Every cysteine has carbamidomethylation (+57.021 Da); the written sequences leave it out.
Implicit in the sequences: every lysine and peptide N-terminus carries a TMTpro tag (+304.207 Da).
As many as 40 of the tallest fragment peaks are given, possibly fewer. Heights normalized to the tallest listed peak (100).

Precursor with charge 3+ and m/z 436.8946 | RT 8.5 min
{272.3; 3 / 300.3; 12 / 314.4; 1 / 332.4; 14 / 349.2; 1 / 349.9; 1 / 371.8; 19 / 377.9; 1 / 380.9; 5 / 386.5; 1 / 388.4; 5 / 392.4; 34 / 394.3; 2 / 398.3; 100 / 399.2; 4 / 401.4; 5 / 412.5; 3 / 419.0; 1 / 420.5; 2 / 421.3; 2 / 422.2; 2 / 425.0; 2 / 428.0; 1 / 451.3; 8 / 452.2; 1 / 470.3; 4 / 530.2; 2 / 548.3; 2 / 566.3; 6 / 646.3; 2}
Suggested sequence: SRPPPAGS[Phospho]R
Assignment confidence: 0.95
Not ruled out: none
PTMs: phosphorylation on S8; Molecular formula: C46[13C]7H91N16[15N]2O18P; Calculated monoisotopic mass: 1307.6672 Da; Cleavages seen: 3 of 8; Protein match: Coiled-coil domain-containing protein 177 (Ccdc177, Q3UHB8); Residues: 216-224; Organism: Mus musculus; Order taken from the database: R2-P4, A6-R9
What each peak is: 332.4 = y(7)-H3PO4 2+, 371.8 = b(4) 2+, 392.4 = b(1), 470.3 = y(4), 566.3 = y(6)-H3PO4

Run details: The material is from Mus musculus. Experimental condition: strain: Collaborative Cross strains (mixed in multiplex); material: kidney; treatment: fasted 6 hours; extract: Fe-NTA phosphopeptide enrichment; multiplexed samples: male and female mice of 58 Collaborative Cross strains plus pooled reference. Cleavage enzyme: trypsin. Fragmentation used: CID. Fragment masses are of low resolution, good to about 0.5 m/z.